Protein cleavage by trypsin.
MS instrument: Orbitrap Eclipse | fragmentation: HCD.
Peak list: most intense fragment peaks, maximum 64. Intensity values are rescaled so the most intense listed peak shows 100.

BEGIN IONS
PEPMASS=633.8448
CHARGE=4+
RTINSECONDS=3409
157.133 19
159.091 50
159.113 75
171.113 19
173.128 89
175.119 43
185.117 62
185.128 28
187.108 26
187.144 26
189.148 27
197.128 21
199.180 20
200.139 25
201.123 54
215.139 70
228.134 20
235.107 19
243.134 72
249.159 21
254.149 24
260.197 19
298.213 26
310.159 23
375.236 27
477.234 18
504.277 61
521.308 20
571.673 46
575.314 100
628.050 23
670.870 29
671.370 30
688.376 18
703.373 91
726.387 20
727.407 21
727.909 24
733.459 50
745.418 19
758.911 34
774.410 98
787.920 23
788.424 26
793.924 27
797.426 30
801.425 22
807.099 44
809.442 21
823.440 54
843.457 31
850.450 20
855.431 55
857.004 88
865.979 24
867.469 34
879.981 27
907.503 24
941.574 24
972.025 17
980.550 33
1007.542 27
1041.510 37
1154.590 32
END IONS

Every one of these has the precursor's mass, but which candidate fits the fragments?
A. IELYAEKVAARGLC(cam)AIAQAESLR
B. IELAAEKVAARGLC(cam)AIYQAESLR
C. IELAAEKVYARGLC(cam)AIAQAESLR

The answer is A.

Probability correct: 99%
Identified fragments: 175.119 [y1]; 375.236 [y3]; 504.277 [y4]; 575.314 [y5]; 703.373 [y6]; 774.410 [y7]; 793.924 [y15²⁺]; 843.457 [y16²⁺]; 907.503 [y17²⁺]; 972.025 [y18²⁺]; 1007.542 [y19²⁺]; 726.387 [y20³⁺]; 807.099 [y22³⁺]; 243.134 [b2]; 787.920 [b14²⁺]; 823.440 [b15²⁺]; 879.981 [b16²⁺]; 215.139 [a2]; 477.234 [internal ELYA]; 788.424 [b14²⁺+i]